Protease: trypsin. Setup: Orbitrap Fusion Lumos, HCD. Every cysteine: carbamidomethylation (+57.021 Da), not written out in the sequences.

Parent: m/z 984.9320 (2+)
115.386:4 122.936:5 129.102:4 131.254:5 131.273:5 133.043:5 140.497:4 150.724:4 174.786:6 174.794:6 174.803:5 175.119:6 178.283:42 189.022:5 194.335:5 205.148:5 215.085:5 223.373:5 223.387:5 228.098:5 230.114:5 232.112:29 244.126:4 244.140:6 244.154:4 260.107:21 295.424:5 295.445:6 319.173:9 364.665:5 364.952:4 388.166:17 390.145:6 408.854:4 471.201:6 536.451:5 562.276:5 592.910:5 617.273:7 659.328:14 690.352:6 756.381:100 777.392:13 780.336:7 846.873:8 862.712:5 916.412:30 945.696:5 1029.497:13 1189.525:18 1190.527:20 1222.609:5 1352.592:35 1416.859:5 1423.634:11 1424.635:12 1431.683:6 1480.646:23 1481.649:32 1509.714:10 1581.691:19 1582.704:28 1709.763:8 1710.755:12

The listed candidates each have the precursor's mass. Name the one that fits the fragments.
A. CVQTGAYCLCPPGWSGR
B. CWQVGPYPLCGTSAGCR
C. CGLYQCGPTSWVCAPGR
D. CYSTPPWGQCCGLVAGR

Candidate A. Compare the matched b and y ions: 17 for A, 1 for B, 2 for C and 1 for D.

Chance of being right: 0.99
Assignments: 175.119 y1, 319.173 y3, 562.276 y5, 659.328 y6, 756.381 y7, 916.412 y8, 1029.497 y9, 1189.525 y10, 1352.592 y11, 1423.634 y12, 1480.646 y13, 1581.691 y14, 1709.763 y15, 260.107 b2, 388.166 b3, 617.273 b6, 780.336 b7, 846.873 y15-NH3++, 471.201 b4-H2O, 133.043 a1, 232.112 a2, 230.114 int QT, 1190.527 y10 13C, 1424.635 y12 13C, 1481.649 y13 13C, 1582.704 y14 13C, 1710.755 y15 13C